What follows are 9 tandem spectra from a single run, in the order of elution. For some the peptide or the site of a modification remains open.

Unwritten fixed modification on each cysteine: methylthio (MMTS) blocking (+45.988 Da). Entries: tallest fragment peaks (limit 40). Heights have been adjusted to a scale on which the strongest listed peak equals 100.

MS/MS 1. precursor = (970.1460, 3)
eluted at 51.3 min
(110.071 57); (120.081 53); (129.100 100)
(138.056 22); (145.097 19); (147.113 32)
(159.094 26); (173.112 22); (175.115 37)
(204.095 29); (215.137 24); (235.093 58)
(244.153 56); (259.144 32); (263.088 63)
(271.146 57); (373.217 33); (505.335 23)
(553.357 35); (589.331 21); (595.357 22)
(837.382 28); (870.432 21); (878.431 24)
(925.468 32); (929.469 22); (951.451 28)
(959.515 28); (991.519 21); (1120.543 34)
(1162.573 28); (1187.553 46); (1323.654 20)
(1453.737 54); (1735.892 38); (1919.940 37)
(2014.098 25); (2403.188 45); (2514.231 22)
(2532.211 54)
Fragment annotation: 263.088 = b2+; 235.093 = a2+; 110.071 = immonium H; 120.081 = immonium F; 2403.188 = y23+; 147.113 = y1+; 929.469 = y9+; 2514.231 = y24-H2O+; 870.432 = y16-H2O++
Ranked matches:
1. CLIEGGDVAFVKHTTVFDNTEGGNIPK via the M+1 peak | uncertain, 55%

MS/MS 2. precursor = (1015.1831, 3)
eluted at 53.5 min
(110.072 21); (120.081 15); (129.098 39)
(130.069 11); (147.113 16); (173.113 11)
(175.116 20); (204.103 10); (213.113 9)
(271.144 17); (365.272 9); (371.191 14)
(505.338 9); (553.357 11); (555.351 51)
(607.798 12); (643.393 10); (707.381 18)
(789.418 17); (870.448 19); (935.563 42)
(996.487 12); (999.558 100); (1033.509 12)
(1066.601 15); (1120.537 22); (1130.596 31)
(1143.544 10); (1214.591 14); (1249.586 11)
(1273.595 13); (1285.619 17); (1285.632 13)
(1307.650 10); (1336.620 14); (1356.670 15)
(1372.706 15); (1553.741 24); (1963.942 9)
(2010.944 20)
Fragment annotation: 999.558 = y9+; 555.351 = y5+; 935.563 = y9-CH4SO+; 1130.596 = y10+; 1553.741 = b17-H2O+; 870.448 = y17-H2O++; 789.418 = y7+; 147.113 = y1+; 1356.670 = b14+; 1066.601 = y10-CH4SO+; 1214.591 = b12+; 371.191 = b4+; 1285.632 = b13+; 607.798 = b12++; 1143.544 = b11+
Ranked matches:
1. AAIDIDEKGTEAAAGTGVEIMPISM[Oxidation]PPTLK via the M+1 peak | probable, 90%

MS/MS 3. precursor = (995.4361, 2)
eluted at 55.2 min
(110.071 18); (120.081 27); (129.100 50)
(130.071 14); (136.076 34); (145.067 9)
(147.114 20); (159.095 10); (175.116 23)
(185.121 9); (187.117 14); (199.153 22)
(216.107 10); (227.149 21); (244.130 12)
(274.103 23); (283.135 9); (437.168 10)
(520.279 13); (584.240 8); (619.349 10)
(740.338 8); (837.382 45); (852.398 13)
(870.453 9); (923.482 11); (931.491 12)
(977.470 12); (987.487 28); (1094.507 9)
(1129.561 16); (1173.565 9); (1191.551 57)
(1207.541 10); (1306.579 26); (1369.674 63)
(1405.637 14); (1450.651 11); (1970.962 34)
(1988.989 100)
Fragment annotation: 1191.551 = y11+; 136.076 = immonium Y; 120.081 = immonium F; 1306.579 = y12+; 274.103 = b3+; 147.114 = y1+; 1405.637 = y13+; 852.398 = y8+; 437.168 = b4+; 1094.507 = y10+; 584.240 = b5+
Ranked matches:
1. SGEYFVDPNQGCTLDAVK via the M+1 peak | probable, 90%

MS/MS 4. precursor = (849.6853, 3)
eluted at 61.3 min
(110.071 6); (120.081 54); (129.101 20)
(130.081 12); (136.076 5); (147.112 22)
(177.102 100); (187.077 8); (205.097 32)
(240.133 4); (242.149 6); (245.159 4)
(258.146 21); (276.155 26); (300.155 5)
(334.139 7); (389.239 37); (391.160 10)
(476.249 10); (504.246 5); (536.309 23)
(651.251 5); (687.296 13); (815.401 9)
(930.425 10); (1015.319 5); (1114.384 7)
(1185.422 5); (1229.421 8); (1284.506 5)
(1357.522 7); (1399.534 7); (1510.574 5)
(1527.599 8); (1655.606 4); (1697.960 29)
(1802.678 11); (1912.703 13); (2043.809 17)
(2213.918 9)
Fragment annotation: 120.081 = immonium F; 389.239 = y3+; 276.155 = y2+; 536.309 = y4+; 147.112 = y1+; 258.146 = y2-H2O+; 129.101 = y1-H2O+; 334.139 = b3+; 110.071 = immonium H; 300.155 = internal-EGI
Ranked matches:
1. FEGILQSCCHDAHIDTCFLEK | probable, 90%

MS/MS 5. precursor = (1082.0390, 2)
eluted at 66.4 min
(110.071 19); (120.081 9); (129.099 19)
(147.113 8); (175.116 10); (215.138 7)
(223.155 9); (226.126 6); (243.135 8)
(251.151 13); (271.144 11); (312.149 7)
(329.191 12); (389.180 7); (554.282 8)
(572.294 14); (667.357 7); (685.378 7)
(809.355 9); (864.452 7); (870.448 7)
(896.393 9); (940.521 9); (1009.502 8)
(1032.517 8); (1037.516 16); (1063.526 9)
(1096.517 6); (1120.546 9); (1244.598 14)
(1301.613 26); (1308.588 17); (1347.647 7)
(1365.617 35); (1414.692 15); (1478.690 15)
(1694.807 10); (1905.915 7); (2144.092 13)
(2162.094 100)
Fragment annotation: 175.116 = y1+; 120.081 = immonium F; 896.393 = y7+; 809.355 = y6+; 243.135 = b2+; 215.138 = a2+
Ranked matches:
1. EITLEIIGPDSVSPDM[Oxidation]FQR | uncertain, 45%

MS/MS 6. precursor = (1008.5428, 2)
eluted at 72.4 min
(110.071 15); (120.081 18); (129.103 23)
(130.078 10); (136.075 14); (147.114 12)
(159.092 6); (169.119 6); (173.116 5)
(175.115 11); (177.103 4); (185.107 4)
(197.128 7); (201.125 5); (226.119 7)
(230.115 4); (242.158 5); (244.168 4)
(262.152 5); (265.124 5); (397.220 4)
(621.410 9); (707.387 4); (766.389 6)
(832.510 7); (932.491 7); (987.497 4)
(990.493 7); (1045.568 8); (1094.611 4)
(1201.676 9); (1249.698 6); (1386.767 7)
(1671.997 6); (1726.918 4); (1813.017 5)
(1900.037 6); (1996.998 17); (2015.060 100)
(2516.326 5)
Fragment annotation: 129.103 = y1-H2O+; 110.071 = immonium H; 136.075 = immonium Y; 147.114 = y1+; 1386.767 = y11+; 990.493 = y8-H2O+; 1249.698 = y10+; 159.092 = immonium W; 766.389 = b7+; 1813.017 = y15+; 201.125 = y2-NH3+; 1726.918 = b14+
Ranked matches:
1. SDKNLAHKIWQYLEAAK via the M+1 peak | uncertain, 40%
2. SDKNLAHKIWQYIEAAK via the M+1 peak | uncertain, 40%
I/L variants: identical fragment masses.

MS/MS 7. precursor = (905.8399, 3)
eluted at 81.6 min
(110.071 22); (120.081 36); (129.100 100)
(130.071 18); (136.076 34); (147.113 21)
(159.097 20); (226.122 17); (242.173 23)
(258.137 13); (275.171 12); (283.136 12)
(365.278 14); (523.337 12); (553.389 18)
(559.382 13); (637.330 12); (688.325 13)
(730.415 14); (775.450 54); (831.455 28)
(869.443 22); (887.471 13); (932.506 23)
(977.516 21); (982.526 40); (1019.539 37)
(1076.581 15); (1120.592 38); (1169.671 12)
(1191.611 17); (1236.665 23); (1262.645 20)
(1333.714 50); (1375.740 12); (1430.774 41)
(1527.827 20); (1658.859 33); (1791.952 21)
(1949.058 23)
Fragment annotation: 775.450 = y7+; 136.076 = immonium Y; 1658.859 = y15+; 1236.665 = y23++; 977.516 = y9+; 1262.645 = y12+; 1191.611 = y11+; 1076.581 = y10+; 1375.740 = y13+
Ranked matches:
1. LKVTMIIGAKPWLADVSDPLYVAGR via the M+2 peak | probable, 90%

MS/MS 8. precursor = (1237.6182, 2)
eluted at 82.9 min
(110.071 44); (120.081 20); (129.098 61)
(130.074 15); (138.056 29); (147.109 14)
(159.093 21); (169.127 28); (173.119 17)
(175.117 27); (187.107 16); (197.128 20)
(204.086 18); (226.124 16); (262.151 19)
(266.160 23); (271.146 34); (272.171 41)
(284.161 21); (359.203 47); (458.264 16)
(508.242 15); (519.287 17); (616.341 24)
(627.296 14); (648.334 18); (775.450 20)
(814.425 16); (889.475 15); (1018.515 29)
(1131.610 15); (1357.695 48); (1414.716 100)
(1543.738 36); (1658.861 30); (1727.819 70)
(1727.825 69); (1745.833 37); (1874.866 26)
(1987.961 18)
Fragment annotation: 175.117 = y1+; 120.081 = immonium F; 262.151 = y2+; 519.287 = y4+; 889.475 = y7+
Ranked matches:
1. IFDMELGEEFYLPQNKKESR via the M+1 peak | uncertain, 60%

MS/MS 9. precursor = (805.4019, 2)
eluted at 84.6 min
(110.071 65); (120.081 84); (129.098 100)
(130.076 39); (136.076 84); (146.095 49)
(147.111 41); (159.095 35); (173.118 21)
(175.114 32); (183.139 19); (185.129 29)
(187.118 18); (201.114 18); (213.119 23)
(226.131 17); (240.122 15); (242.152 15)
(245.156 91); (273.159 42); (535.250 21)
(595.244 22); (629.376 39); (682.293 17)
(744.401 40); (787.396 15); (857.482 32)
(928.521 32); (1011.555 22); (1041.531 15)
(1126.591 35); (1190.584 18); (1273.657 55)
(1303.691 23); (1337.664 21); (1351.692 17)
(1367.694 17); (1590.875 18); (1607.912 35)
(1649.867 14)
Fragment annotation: 120.081 = immonium F; 1273.657 = y12-CH4SO+; 273.159 = b2+; 744.401 = y7+; 629.376 = y6+; 1126.591 = y11-CH4SO+; 857.482 = y8+; 928.521 = y9+; 1011.555 = y10-CH4SO+; 535.250 = b4+; 1337.664 = y12+; 1190.584 = y11+; 682.293 = b5+
Ranked matches:
1. [Delta:H(2)C(2)]-VFFDM[Oxidation]AIDGQVIGR | probable, 85%

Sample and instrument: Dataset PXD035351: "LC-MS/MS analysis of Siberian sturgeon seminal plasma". Organism: Acipenser baerii. Proteomic characterisation of seminal plasma from mature male Siberian sturgeon after hormone-induced spermiation, combining gel-free LC-MS/MS with 2DE and blue native/SDS-PAGE. There are no experimental groups; six males were sampled and each sample was acquired over several MS1 scan ranges. The sample: material: seminal plasma; treatment: LH-RH injection. The protease used was trypsin. Measured on Orbitrap Exploris 480.